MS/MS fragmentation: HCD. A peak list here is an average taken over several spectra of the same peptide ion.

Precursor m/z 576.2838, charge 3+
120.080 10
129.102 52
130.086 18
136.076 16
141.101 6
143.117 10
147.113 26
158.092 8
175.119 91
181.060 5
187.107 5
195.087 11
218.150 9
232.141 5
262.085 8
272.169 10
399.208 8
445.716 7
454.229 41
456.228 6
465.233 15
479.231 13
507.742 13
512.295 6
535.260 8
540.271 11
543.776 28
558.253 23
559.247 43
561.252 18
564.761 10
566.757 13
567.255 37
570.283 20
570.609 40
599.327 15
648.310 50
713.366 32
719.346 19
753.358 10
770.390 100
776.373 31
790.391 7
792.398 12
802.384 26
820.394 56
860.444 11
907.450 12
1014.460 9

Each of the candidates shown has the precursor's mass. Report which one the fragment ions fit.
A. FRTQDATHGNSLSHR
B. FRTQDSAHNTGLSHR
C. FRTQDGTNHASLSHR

A

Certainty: secure
Marked peaks: 120.080 (immonium F), 158.092 (y1-NH3), 175.119 (y1), 195.087 (HG internal), 399.208 (y3), 445.716 (y8-NH3²⁺), 454.229 (y8²⁺), 479.231 (b8²⁺), 507.742 (b9²⁺), 512.295 (y4), 540.271 (y10²⁺), 564.761 (b10²⁺), 570.283 (p-H2O³⁺), 570.609 (p-NH3³⁺), 599.327 (y5), 648.310 (b5), 713.366 (y6), 719.346 (b6), 753.358 (y7-NH3), 770.390 (y7), 790.391 (y14²⁺), 792.398 (a7), 802.384 (b7-H2O), 820.394 (b7), 907.450 (y8)